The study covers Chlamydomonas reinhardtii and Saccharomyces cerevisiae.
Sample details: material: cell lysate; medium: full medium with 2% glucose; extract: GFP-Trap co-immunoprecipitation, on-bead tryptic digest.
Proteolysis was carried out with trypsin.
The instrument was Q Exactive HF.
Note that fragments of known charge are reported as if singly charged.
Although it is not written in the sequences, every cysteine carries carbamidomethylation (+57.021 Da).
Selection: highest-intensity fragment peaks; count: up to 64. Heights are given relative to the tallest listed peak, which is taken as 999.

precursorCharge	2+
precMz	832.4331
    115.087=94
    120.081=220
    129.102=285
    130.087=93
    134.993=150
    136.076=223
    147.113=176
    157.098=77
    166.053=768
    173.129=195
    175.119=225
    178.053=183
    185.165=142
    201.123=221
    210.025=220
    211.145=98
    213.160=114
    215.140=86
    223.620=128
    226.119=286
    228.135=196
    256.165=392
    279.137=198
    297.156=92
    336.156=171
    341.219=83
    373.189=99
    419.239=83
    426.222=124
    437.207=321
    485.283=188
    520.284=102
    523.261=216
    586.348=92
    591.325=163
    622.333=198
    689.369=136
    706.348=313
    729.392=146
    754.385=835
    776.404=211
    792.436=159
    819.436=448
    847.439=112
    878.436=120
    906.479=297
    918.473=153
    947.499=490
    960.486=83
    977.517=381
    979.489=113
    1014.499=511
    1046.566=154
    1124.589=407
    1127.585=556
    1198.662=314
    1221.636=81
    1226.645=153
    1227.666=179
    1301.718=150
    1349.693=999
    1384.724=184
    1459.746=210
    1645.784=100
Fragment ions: 120.081 is Imm-F, 175.119 is y1, 297.156 is b3-H2O, 373.189 is int PQF, 523.261 is y5, 622.333 is y6, 792.436 is y8, 906.479 is y9, 960.486 is y10-NH3, 977.517 is y10, 1124.589 is y11, 1349.693 is y13, 1459.746 is y14-H2O
Assignment: VSQPQFANGLVGGFSR
How sure: 0.99
Other possibilities: none
Calculated monoisotopic mass: 1662.8478 Da | Precursor mass error: +2.3 ppm | Bonds covered: 8 of 15 | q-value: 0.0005 | Protein: Mitochondrial phosphate carrier protein (MIR1, P23641) | Position in protein: 144-159 | Protein's organism: Saccharomyces cerevisiae | Measured neutral mass: 1662.852 Da | Termini: one end was not made by the enzyme | Order taken from the database: V1-Q3, P4-Q5, G9-L10, G12-S15